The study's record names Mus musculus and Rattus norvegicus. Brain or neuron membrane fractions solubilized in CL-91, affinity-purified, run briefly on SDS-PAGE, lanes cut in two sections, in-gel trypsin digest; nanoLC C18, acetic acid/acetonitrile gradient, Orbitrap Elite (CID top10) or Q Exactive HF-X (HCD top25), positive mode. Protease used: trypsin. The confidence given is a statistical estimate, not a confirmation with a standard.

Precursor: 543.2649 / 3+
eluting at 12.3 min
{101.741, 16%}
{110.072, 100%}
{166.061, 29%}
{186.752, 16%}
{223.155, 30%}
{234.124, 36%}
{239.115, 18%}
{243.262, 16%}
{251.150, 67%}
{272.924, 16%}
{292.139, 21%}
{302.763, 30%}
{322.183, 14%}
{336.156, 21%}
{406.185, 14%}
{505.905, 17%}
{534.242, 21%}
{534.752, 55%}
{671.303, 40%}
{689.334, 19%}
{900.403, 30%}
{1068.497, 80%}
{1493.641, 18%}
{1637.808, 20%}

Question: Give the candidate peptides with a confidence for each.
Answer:
- LHATHPAGTAHQAC[+57.0215]R, 0.99

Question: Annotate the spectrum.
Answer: immonium H = 110.072; a2 = 223.155; int. TH = 239.115; b2 = 251.150; b3 = 322.183; y5++ = 336.156; y3 = 406.185; y4 = 534.242; y10++ = 534.752; y5 = 671.303; y13++ = 689.334; y8 = 900.403; y10 = 1068.497